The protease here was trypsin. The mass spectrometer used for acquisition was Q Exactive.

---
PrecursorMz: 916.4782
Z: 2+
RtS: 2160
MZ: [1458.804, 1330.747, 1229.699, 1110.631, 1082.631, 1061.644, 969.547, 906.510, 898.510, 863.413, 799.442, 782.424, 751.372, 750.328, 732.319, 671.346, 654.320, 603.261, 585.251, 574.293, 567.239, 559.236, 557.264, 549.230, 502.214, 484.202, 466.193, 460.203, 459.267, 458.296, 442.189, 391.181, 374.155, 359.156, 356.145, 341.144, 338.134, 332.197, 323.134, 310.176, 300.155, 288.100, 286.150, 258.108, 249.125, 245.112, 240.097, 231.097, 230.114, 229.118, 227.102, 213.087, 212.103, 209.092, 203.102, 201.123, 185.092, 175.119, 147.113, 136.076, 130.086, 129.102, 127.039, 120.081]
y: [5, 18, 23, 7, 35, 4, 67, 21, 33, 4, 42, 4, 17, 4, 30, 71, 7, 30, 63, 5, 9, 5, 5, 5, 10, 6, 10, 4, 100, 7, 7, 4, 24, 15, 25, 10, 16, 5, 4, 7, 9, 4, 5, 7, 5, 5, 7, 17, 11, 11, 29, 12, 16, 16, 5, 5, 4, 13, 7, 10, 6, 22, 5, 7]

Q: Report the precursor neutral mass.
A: Result 1830.942 Da; calc: (m/z − 1.00728) × 2.

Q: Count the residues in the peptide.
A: Peptide length = 16 residues.

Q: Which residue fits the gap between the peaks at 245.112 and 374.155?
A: The observed gap, 129.043, agrees with the residue mass of glutamate (E), 129.043.

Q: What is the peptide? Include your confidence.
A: (ac)-TTEQTFIAVKPDGVQR
P(correct): 99%

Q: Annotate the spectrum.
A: y1 (175.119); y4 (459.267); y5 (574.293); y6 (671.346); y7 (799.442); y8 (898.510); y9 (969.547); y10 (1082.631); y11 (1229.699); y12 (1330.747); y13 (1458.804); b2 (245.112); b3 (374.155); b4 (502.214); b5 (603.261); b6 (750.328); b7 (863.413); y2-NH3 (286.150); y5-NH3 (557.264); y6-NH3 (654.320); b2-H2O (227.102); b3-H2O (356.145); b4-H2O (484.202); b5-H2O (585.251); b6-H2O (732.319); int PD-CO (185.092); int TE-CO (203.102); int QT-H2O (212.103); int PD (213.087); int QT (230.114); int TE (231.097); int EQ-H2O (240.097); int TF (249.125); int EQ (258.108); int FIA (332.197); int TEQ-H2O (341.144); int TEQ (359.156); int TEQT (460.203); immonium F (120.081)

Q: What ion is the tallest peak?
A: You are looking at y4 at m/z 459.267, which corresponds to the last 4 residues (GVQR), charge 1+.

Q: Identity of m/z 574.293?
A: m/z 574.293 is assigned as y5, that is, the last 5 residues (DGVQR), charge 1+.

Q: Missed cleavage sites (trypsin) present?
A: It has none.